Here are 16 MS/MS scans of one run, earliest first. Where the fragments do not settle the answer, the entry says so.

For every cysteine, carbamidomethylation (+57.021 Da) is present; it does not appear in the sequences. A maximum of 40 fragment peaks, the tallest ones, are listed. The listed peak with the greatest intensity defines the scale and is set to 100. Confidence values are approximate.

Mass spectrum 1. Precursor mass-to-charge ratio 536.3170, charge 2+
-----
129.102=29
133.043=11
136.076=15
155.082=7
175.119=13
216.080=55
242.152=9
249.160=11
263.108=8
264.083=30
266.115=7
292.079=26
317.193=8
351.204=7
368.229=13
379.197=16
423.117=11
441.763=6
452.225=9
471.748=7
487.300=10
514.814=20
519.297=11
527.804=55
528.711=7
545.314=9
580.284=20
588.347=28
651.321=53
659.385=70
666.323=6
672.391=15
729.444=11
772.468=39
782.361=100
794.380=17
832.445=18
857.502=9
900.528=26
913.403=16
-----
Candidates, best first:
1) LTQAIQK(carb)AR (prob. 40%)
Neutral mass: 1070.619 Da
Interpreted peaks: y1 (175.119), prec-NH3 2+ (527.804), y4 (545.314), y6 (729.444), y7 (857.502)

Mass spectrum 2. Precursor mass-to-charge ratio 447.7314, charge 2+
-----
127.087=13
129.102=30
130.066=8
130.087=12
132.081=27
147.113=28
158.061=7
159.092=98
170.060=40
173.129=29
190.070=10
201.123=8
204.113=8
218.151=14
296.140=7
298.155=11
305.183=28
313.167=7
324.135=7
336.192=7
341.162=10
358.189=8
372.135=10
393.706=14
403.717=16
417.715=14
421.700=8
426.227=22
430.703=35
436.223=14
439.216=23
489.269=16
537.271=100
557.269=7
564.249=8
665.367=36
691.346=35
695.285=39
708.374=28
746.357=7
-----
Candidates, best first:
1) WK(carb)TMSAK (prob. 90%)
Modified residues: carbamylation on K2; Precursor error: +5.9 ppm; Neutral mass: 893.448 Da
Interpreted peaks: y1-H2O (129.102), y1-NH3 (130.087), y1 (147.113), Imm-W (159.092), y2-NH3 (201.123), y2 (218.151), y3 (305.183), b2-NH3 (341.162), b2 (358.189), y4 (436.223), prec-NH3 2+ (439.216), y5 (537.271), y6-NH3 (691.346), y6 (708.374)

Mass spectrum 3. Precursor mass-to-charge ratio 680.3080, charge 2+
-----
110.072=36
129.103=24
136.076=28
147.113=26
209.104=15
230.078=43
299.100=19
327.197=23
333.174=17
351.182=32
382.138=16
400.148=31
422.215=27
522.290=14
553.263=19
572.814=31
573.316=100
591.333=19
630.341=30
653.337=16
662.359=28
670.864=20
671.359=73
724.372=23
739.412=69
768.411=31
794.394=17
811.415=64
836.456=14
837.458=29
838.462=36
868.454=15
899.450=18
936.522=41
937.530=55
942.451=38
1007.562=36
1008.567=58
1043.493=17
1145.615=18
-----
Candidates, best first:
1) DNSTMGYMAAK(carb)K (prob. 85%)
Modified residues: carbamylation on K11; Precursor error: +4.1 ppm; Protein match: Heat shock protein HSP 90-alpha (HSP90AA1, P07900); Neutral mass: 1358.601 Da
Interpreted peaks: y1-H2O (129.103), Imm-Y (136.076), y1 (147.113), b2 (230.078), b3-H2O (299.100), b4-H2O (400.148), y5 (591.333), y7-NH3 (794.394), y7 (811.415), y8 (942.451), y9 (1043.493)

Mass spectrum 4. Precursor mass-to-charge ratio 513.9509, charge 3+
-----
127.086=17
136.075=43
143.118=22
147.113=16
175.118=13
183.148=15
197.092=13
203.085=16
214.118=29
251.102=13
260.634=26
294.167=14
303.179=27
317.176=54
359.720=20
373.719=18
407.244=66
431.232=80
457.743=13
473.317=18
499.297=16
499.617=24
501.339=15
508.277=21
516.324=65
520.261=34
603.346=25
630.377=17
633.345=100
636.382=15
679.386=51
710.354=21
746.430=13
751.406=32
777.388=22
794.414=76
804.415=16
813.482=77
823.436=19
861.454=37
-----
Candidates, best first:
1) HRPELIDYGK(carb)LR (prob. 85%)
Modified residues: carbamylation on K10; Precursor error: -0.6 ppm; Protein match: Alpha-actinin-1 (ACTN1, P12814); Neutral mass: 1538.831 Da
Interpreted peaks: Imm-Y (136.075), y1 (175.118), b4 2+ (260.634), b2 (294.167), b5 2+ (317.176), b6 2+ (373.719), b7 2+ (431.232), y4-NH3 (499.297), prec-NH3 3+ (508.277), y4 (516.324), b4 (520.261), b5 (633.345), y5 (679.386), b6 (746.430), y6-NH3 (777.388), y6 (794.414), b7 (861.454)

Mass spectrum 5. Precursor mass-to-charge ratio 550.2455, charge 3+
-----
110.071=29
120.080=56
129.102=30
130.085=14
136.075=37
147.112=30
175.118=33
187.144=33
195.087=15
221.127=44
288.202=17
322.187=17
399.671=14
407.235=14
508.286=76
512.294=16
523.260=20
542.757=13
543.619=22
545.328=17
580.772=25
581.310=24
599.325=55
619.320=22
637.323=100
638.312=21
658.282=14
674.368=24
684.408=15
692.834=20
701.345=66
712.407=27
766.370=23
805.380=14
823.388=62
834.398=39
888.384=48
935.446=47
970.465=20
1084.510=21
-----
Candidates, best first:
1) N(-nh3)SWGHNFGEEGYIR (prob. 55%)
2) NSWGHN(-nh3)FGEEGYIR (prob. 10%)
Localization is not certain.
Neutral mass: 1647.715 Da
Interpreted peaks (first sequence): Imm-H (110.071), Imm-F (120.080), Imm-Y (136.075), y1 (175.118), int(GH) (195.087), y2 (288.202), y4 (508.286), y9 2+ (542.757), y5-H2O (619.320), y5 (637.323), y6 (766.370), y7-H2O (805.380), y7 (823.388), y8 (970.465), y9 (1084.510)

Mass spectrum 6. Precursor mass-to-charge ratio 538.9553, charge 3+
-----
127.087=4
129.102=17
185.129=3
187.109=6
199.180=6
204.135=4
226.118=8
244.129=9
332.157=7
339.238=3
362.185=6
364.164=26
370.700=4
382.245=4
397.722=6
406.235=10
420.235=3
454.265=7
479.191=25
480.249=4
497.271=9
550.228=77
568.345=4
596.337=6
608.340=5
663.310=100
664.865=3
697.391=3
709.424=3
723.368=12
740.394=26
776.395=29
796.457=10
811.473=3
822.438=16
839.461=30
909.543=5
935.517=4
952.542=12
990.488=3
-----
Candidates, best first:
1) DKPLK(carb)DVIIADCGK (prob. 90%)
Modified residues: carbamylation on K5; Precursor error: -0.4 ppm; Protein match: Peptidyl-prolyl cis-trans isomerase B (PPIB, P23284); Neutral mass: 1613.844 Da
Interpreted peaks: y1-H2O (129.102), int(IA) (185.129), y2-NH3 (187.109), y2 (204.135), b2-H2O (226.118), b2 (244.129), y6 2+ (332.157), int(KPL) (339.238), b6-NH3 2+ (362.185), y3 (364.164), b6 2+ (370.700), int(PLK(carb)) (382.245), b7 2+ (420.235), b4 (454.265), y4 (479.191), int(PLK(carb)D) (497.271), y5 (550.228), int(PLK(carb)DV) (596.337), b5-NH3 (608.340), y6 (663.310), int(PLK(carb)DVI) (709.424), b6-NH3 (723.368), b6 (740.394), y7 (776.395), b7-NH3 (822.438), b7 (839.461), b8-NH3 (935.517), b8 (952.542), y9 (990.488)

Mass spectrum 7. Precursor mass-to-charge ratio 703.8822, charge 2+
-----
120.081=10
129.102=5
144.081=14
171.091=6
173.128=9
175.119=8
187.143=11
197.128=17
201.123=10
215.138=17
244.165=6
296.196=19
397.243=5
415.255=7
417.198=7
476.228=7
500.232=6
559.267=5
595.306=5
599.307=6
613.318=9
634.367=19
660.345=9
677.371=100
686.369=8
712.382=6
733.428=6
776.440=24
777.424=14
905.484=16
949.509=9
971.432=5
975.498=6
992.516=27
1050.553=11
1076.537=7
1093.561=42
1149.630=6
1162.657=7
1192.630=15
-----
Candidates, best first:
1) ITVTSEVPFSK(carb)R (prob. 90%)
Modified residues: carbamylation on K11; Precursor error: -4.7 ppm; Protein match: Large ribosomal subunit protein eL22 (RPL22, P35268); Neutral mass: 1405.750 Da
Interpreted peaks: Imm-F (120.081), int(TV-CO) (173.128), y1 (175.119), a2 (187.143), b2-H2O (197.128), int(TV) (201.123), b2 (215.138), b3-H2O (296.196), b4-H2O (397.243), b4 (415.255), int(VTSE) (417.198), b6-H2O (613.318), y5-NH3 (660.345), y5 (677.371), b7-H2O (712.382), y6 (776.440), y7 (905.484), y8 (992.516), y9-NH3 (1076.537), y9 (1093.561), y10 (1192.630)

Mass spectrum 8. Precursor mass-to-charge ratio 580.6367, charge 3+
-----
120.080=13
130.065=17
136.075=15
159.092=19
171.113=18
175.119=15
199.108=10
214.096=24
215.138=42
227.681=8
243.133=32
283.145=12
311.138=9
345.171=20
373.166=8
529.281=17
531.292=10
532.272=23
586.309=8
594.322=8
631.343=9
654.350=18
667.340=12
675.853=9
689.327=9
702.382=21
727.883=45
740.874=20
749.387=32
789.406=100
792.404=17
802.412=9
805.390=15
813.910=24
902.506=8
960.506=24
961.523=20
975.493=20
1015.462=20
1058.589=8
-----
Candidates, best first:
1) IEFYELDKK(carb)ENIR (prob. 80%)
Neutral mass: 1738.888 Da
Interpreted peaks: Imm-F (120.080), Imm-Y (136.075), y1 (175.119), a2 (215.138), b2 (243.133), y4 (531.292), y9 2+ (594.322), y10-NH3 2+ (667.340), y10 2+ (675.853), y5 (702.382), y11-NH3 2+ (740.874), y11 2+ (749.387), y12-NH3 2+ (805.390), y12 2+ (813.910), y8 (1058.589)

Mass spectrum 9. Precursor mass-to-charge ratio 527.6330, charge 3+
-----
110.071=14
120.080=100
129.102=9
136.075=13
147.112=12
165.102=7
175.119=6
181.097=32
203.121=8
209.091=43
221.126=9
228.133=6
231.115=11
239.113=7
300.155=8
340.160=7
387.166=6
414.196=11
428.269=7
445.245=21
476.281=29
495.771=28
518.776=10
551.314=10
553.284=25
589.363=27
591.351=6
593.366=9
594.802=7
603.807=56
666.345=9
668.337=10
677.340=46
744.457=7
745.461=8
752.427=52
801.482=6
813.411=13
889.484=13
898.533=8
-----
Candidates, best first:
1) MVIPNQPPLTATK(carb)K (prob. 40%)
Neutral mass: 1579.877 Da
Interpreted peaks: y1-H2O (129.102), y1 (147.112), a2 (203.121), b2 (231.115), y5 (591.351), y7 (801.482), y8 (898.533)

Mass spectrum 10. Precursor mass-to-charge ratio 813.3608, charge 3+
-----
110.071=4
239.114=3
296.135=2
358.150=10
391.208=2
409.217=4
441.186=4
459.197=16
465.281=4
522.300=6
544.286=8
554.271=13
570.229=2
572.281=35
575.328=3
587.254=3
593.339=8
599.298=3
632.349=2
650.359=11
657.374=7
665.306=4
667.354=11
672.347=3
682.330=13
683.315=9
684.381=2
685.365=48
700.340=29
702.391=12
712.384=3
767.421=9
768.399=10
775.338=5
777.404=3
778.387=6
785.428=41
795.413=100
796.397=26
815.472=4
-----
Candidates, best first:
1) TCLHYLGEFGEDQIYEAHQQ (prob. 50%)
Neutral mass: 2437.061 Da
Interpreted peaks: Imm-H (110.071), y6 (775.338)

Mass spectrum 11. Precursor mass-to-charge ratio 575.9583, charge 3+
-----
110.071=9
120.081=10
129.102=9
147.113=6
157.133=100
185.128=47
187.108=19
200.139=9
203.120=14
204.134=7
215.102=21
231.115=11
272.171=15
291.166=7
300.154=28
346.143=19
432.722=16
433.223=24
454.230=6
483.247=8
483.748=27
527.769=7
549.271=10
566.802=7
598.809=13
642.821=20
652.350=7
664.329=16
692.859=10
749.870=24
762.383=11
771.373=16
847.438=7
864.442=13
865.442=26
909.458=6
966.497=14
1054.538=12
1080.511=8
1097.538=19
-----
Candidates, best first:
1) ALDVMVSTFHK(carb)YSGK (prob. 85%)
Modified residues: carbamylation on K11; Precursor error: -1.5 ppm; Protein match: Protein S100-A4 (S100A4, P26447); Neutral mass: 1724.853 Da
Interpreted peaks: Imm-H (110.071), Imm-F (120.081), y1-H2O (129.102), y1 (147.113), a2 (157.133), b2 (185.128), y2-NH3 (187.108), int(VM-CO) (203.120), y2 (204.134), int(DV) (215.102), int(VM) (231.115), y3 (291.166), b3 (300.154), int(DVM) (346.143), y4 (454.230), y9 2+ (549.271), y10 2+ (598.809), y11 2+ (664.329), y6 (762.383), y13 2+ (771.373), y7 (909.458), y9-NH3 (1080.511), y9 (1097.538)

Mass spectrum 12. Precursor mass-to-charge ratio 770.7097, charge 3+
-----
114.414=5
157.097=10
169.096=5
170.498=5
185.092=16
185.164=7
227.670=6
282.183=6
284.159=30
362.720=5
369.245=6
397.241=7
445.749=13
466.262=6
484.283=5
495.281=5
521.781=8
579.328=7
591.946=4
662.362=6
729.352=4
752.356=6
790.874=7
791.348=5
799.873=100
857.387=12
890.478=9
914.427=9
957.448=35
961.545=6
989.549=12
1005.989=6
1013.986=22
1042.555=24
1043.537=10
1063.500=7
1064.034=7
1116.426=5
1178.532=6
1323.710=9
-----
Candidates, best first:
1) SPVISIDPPSSTVQQGQDASFK with a sodium ion in place of a proton (+21.982 Da); the site is not settled (prob. 40%)
Neutral mass: 2309.107 Da
Interpreted peaks: a2 (157.097), b2 (185.092), b3 (284.159), b4 (397.241), b5-H2O (466.262), y15-H2O 2+ (790.874), y15-NH3 2+ (791.348), y15 2+ (799.873), y16 2+ (857.387), y18 2+ (957.448), y19 2+ (1013.986)

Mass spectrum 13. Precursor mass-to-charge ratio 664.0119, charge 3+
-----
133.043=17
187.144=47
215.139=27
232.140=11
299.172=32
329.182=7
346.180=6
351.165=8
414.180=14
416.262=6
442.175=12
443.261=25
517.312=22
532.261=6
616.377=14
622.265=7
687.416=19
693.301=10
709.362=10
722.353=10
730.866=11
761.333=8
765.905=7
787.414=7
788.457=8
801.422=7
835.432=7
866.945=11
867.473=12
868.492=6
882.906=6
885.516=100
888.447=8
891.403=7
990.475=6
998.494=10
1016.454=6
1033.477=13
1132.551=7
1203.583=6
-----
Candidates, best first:
1) TLMALGSLAVTK(carb)NDGHYR (prob. 90%)
Modified residues: carbamylation on K12; Precursor error: +1.8 ppm; Protein match: Transgelin (TAGLN, Q01995); Neutral mass: 1989.014 Da
Interpreted peaks: a2 (187.144), b2 (215.139), int(ALGS) (329.182), b3 (346.180), int(AVTK(carb)) (443.261), y4 (532.261), y13-NH3 2+ (722.353), y13 2+ (730.866), y6 (761.333), y14 2+ (787.414), y16 2+ (888.447), y8-NH3 (1016.454), y8 (1033.477), y9 (1132.551), y10 (1203.583)

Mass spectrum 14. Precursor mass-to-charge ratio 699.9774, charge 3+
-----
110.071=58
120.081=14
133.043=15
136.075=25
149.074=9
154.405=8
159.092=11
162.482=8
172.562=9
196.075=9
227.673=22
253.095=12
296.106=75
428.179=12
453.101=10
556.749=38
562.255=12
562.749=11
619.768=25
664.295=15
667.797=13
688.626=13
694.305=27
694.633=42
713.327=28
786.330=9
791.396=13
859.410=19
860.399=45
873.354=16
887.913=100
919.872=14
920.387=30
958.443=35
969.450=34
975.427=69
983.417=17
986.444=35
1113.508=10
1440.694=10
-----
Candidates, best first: no peptide assigned
Neutral mass: 2096.910 Da

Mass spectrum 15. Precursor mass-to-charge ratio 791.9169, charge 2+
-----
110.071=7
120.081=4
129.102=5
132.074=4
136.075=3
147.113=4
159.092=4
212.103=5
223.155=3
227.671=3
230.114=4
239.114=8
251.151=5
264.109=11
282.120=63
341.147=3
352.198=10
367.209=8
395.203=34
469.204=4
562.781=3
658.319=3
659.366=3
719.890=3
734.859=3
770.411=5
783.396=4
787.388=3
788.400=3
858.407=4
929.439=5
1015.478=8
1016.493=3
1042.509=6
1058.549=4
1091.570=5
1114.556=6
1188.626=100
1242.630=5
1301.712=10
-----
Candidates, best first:
1) (carb)-THLPGFVEQAEALK (prob. 90%)
Modified residues: carbamylation on the N-terminus; Precursor error: +2.6 ppm; Protein match: Peroxiredoxin-5, mitochondrial (PRDX5, P30044); Neutral mass: 1581.819 Da
Interpreted peaks: Imm-H (110.071), Imm-F (120.081), y1-H2O (129.102), y1 (147.113), int(HL-CO) (223.155), int(HL) (251.151), b2-H2O (264.109), b2 (282.120), a3 (367.209), b3 (395.203), int(PGFVEQ) (658.319), y6 (659.366), y13 2+ (719.890), y7-H2O (770.411), prec-NH3 2+ (783.396), y10 (1091.570), y11 (1188.626), y12 (1301.712)

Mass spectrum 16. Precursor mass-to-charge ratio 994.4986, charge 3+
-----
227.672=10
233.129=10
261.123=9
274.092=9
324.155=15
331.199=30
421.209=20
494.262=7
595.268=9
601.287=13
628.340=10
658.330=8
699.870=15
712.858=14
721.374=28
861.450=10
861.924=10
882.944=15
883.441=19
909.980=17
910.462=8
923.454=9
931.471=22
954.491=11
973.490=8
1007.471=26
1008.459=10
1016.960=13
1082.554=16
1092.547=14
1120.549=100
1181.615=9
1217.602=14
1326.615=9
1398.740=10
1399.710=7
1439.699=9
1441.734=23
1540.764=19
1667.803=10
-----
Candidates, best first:
1) FYFHPISDLPPPEPYVQTTK(carb)SYPSK (prob. 40%)
Neutral mass: 2980.474 Da
Interpreted peaks: int(PY-CO) (233.129), int(PY) (261.123), int(PPE) (324.155), y3 (331.199), int(PPPE) (421.209), y4 (494.262), b4 (595.268), y12-NH3 2+ (712.858), y12 2+ (721.374), y15 2+ (882.944), y15 2+ M+1 (883.441), y16 2+ (931.471), y8 (954.491), b8 (1007.471), y9 (1082.554), a9 (1092.547), b9 (1120.549), y10 (1181.615), b10 (1217.602), y12 (1441.734), b13 (1540.764)

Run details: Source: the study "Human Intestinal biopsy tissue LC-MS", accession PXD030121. The sample comes from Homo sapiens. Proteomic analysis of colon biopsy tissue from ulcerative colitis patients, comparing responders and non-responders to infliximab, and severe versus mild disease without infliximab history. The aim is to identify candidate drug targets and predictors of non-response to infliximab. The sample: material: colon biopsy tissue; clinical group: severe ulcerative colitis; treatment: none (no infliximab history). The peptides result from digestion with trypsin. Fragment spectra were generated by HCD and measured on Orbitrap Exploris 480.